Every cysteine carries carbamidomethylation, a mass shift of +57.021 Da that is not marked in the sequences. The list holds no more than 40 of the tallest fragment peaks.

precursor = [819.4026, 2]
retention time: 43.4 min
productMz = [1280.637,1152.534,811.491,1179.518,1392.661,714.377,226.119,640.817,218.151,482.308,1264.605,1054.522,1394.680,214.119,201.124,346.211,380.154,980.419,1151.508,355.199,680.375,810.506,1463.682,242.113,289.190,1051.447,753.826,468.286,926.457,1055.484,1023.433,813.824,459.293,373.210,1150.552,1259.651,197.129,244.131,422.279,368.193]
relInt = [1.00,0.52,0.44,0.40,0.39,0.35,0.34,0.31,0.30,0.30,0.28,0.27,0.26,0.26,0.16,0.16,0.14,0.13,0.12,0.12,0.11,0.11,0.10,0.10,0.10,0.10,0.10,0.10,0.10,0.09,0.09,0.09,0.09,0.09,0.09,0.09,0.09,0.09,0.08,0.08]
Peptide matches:
- GSVNPECTLAQLGAAK, carrying a sodium ion in place of a proton (+21.982 Da) at an undetermined site 90%
Precursor neutral mass: 1636.791 Da
Fragment assignments: {"1280.637": "y12", "1179.518": "b11", "226.119": "b3-18", "640.817": "y12^2", "218.151": "y2", "1394.680": "y13", "214.119": "int(VN)", "201.124": "y2-17", "346.211": "y4", "980.419": "b9", "289.190": "y3", "1051.447": "b10", "459.293": "y5", "244.131": "b3"}

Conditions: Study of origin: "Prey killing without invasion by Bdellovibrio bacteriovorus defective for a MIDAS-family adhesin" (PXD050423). Proteolysis: trypsin. Setup: Q Exactive, HCD.